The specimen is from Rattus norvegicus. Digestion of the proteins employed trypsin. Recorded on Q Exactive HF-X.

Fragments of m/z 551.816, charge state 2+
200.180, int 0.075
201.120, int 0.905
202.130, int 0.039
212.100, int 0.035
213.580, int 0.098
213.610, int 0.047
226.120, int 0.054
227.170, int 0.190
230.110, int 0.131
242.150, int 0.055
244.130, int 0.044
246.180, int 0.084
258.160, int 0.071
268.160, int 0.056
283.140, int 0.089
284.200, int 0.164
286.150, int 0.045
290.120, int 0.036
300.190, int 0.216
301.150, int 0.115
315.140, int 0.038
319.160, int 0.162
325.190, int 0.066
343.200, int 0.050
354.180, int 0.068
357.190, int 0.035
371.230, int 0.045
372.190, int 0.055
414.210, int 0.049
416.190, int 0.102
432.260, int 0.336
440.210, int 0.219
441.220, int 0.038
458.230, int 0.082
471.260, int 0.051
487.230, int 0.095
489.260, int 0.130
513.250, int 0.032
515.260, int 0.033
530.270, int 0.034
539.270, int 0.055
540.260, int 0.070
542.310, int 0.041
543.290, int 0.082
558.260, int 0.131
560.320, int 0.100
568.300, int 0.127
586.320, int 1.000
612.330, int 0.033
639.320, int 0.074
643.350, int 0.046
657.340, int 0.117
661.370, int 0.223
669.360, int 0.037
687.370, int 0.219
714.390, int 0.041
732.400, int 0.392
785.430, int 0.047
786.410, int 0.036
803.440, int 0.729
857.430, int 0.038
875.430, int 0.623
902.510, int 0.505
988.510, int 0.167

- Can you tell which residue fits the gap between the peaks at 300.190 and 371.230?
  For a gap of 71.040, the match is alanine (A), with residue mass 71.037.

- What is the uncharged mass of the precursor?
  1101.617 Da, from (m/z − 1.00728) × 2.

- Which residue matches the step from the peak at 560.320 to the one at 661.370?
  It works out to 101.050, which fits threonine (T) (residue mass 101.048).

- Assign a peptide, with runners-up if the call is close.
  SIVAATQWVK - 0.99

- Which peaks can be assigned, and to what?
  201.120 b2 | 803.440 y7 | 902.510 y8 | 732.400 y6 | 432.260 y3 | 661.370 y5 | 300.190 b3 | 301.150 internal ATQ | 416.190 internal TQW | 560.320 y4 | 487.230 internal ATQW | 283.140 internal ATQ-18 | 246.180 y2 | 543.290 y4-17 | 372.190 internal AATQ | 242.150 internal VAA | 226.120 internal AAT-18 | 343.200 internal VAAT | 414.210 internal QWV | 785.430 y7-18 | 643.350 y5-18 | 371.230 b4 | 244.130 internal AAT | 714.390 y6-18 | 542.310 y4-18 | 786.410 y7-17 | 515.260 internal TQWV

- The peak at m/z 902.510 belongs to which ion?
  The ion at m/z 902.510 is y8, corresponding to the last 8 residues (VAATQWVK), charge 1+.

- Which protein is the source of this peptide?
  Retinol dehydrogenase 7 (Rdh7, P55006), residues 89 to 98 (shared; other genes: 3).